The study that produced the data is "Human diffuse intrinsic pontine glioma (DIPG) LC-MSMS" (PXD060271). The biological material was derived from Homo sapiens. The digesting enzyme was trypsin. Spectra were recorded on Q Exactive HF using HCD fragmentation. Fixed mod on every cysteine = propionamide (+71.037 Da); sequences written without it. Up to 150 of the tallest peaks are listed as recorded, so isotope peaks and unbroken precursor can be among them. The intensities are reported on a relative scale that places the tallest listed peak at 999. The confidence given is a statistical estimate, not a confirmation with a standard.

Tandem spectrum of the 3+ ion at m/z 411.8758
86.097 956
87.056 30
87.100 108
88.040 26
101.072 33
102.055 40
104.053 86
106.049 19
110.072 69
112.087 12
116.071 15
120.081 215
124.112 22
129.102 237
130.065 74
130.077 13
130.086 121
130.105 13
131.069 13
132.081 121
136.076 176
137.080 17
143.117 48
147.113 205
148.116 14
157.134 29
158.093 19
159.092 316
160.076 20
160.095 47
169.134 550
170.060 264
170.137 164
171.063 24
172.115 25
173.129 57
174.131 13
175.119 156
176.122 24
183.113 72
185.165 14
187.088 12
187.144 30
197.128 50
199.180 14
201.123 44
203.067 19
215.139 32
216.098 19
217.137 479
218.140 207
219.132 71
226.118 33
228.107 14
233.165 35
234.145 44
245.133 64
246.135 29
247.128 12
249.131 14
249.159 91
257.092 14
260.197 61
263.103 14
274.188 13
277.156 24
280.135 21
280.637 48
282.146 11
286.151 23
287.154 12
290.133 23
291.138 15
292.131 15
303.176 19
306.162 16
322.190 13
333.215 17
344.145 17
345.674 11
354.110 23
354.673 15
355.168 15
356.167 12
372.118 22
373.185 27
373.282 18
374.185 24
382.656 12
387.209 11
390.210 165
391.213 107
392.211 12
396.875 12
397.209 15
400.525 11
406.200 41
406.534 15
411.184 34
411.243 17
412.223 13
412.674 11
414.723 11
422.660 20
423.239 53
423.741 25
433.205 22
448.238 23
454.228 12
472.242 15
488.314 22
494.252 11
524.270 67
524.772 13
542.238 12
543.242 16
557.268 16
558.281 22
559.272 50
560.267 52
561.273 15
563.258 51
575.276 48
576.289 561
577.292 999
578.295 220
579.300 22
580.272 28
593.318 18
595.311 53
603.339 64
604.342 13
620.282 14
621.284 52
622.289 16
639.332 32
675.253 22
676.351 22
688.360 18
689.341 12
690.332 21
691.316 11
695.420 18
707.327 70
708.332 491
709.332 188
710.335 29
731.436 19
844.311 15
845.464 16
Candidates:
1. WSDNKDDILK, 99%
Modifications: none
Chemical formula: C54H84N14O19
Calculated monoisotopic mass: 1232.6037 Da
Precursor mass error: +1.5 ppm
Explained intensity: 25%
Protein's organism: Homo sapiens
Peak identities: 147.113 [y1] | 260.197 [y2] | 373.282 [y3] | 187.144 [y3++] | 488.314 [y4] | 603.339 [y5] | 731.436 [y6] | 845.464 [y7] | 423.239 [y7++] | 524.270 [y9++] | 129.102 [y1-H2O] | 130.086 [y1-NH3] | 414.723 [y7-NH3++] | 472.242 [y8-NH3++] | 844.311 [b7-NH3] | 422.660 [b7-NH3++] | 406.200 [prec-NH3+++] | 344.145 [internal-DDI] | 86.097 [immonium L/I] | 87.056 [immonium N] | 88.040 [immonium D] | 159.092 [immonium W] | 87.100 [immonium L/I isotope] | 148.116 [y1 isotope] | 160.095 [immonium W isotope] | 406.534 [prec-NH3+++ isotope] | 423.741 [y7++ isotope] | 524.772 [y9++ isotope] | 604.342 [y5 isotope]